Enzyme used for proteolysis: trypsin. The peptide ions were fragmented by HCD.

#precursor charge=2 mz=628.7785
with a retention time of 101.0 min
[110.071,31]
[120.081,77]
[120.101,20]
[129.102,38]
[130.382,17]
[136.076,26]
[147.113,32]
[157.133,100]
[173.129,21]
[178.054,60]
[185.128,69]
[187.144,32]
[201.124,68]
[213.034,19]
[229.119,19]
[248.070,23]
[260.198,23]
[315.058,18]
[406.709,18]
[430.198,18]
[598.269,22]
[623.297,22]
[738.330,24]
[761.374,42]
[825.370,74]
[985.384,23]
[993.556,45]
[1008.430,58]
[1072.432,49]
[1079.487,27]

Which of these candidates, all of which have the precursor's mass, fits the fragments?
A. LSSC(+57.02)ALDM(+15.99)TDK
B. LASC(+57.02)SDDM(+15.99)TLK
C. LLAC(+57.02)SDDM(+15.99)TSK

Best fit: B
Matched b and y ions per candidate: 3 for A, 8 for B and 1 for C.

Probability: 99%
Annotation: 129.102 y(1)-H2O; 147.113 y(1); 157.133 a(2); 185.128 b(2); 260.198 y(2); 623.297 y(5); 738.330 y(6); 825.370 y(7); 985.384 y(8); 1008.430 y(9)-CH4SO; 1072.432 y(9)